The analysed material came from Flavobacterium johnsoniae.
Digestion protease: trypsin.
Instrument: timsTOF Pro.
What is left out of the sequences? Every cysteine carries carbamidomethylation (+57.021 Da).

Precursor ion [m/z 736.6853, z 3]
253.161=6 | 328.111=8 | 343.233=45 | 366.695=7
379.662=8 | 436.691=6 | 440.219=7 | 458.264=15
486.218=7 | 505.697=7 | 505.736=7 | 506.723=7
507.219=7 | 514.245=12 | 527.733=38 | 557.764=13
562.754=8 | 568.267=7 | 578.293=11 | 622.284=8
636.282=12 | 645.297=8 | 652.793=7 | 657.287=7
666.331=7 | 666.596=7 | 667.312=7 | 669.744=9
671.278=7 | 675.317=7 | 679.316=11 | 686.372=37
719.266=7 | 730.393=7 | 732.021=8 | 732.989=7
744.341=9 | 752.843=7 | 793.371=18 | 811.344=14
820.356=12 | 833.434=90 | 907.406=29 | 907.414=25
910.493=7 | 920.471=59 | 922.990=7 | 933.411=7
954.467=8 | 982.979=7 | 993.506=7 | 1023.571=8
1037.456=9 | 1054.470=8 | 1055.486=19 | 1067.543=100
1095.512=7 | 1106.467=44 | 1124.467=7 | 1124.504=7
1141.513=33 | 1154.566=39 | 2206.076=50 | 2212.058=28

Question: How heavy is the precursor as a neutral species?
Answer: Applying (m/z − 1.00728) × 3 yields 2207.034 Da.

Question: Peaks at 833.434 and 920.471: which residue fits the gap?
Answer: Subtraction gives 87.037, which matches the residue mass of serine (S) (87.032).

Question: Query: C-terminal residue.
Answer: Lysine [K].

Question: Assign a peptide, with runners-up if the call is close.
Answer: KMSNFANNFSFSFDLDPVK
Match probability: 99%

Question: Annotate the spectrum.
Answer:
1067.54	y9
833.43	y7
920.47	y8
343.23	y3
1154.57	y10
527.73	b9^2
686.37	y6
1141.51	b10
907.41	b8
793.37	b7
458.26	y4
636.28	b11-NH3^2
679.32	b6
1037.46	b9-NH3
562.75	b10-NH3^2
1054.47	b9
752.84	b13-H2O^2
1124.47	b10-NH3
933.41	b16^2

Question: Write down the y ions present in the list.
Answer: y3, y4, y6, y7, y8, y9 and y10.

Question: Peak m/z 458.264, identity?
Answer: m/z 458.264 is assigned as y4, that is, the last 4 residues (DPVK), charge 1+.

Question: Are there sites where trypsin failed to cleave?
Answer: The missed-cleavage count is 1, with no cut after K1.

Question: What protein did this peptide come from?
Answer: Outer membrane receptor proteins, mostly Fe transport (SAMN05444388_101690, A0A1M5H4G5), residues 475 to 493.